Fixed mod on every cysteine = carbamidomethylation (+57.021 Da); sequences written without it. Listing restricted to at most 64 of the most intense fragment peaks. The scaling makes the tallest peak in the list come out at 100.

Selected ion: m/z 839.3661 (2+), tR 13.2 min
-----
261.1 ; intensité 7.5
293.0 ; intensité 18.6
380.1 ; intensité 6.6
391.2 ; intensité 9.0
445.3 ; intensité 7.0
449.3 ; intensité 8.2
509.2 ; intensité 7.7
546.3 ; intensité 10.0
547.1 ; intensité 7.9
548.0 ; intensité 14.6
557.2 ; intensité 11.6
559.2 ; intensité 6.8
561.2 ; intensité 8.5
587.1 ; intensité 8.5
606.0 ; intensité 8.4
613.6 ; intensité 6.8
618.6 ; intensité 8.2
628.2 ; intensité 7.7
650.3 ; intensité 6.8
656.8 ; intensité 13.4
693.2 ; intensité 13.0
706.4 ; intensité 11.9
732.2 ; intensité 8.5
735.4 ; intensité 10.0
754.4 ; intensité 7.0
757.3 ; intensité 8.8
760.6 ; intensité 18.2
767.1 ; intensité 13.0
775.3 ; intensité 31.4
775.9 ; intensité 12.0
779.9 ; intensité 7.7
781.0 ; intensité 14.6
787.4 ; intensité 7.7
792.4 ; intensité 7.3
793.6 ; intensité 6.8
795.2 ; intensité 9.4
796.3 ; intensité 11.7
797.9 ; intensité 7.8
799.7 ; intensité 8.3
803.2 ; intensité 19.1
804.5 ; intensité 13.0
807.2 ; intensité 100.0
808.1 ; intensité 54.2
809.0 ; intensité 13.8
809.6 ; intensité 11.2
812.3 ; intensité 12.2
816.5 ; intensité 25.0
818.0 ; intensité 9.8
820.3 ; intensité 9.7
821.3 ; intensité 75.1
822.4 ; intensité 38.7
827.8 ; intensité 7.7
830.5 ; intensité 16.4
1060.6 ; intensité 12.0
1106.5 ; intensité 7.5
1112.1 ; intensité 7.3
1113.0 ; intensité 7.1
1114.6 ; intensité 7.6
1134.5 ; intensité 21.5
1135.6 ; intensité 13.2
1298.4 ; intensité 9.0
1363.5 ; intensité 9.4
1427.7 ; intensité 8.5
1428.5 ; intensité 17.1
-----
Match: HLEEM[+15.9949]GVSEEM[+15.9949]QAR
Assignment confidence: fairly confident
Mass error: +2.5 ppm | Intensity explained: 8% | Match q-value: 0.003 | From protein: Prostacyclin synthase (Ptgis, O35074) | Residues: 263-276 | Organism: Mus musculus | Order not shown by the fragments: H1-L2, M5-V7, S8-E9, E10-R14
Annotation: 380.1 (b3), 509.2 (b4), 628.2 (a5), 650.3 (y5), 812.3 (b7), 830.5 (precursor-H2O²⁺), 1298.4 (y11), 1427.7 (y12)

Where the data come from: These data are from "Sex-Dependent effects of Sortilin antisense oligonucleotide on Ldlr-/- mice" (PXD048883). The sample under study is from Mus musculus. Conditions of this sample: material: aortic arch; genotype: Ldlr knockout; medium: high-fat diet; time: 15 weeks of treatment; treatment: control antisense oligonucleotide (ASO-CT). The proteins were cleaved with trypsin. The peptide ions were fragmented by CID; the mass spectrometer was Orbitrap Fusion Lumos. MS2 resolution: low (0.5 m/z tolerance).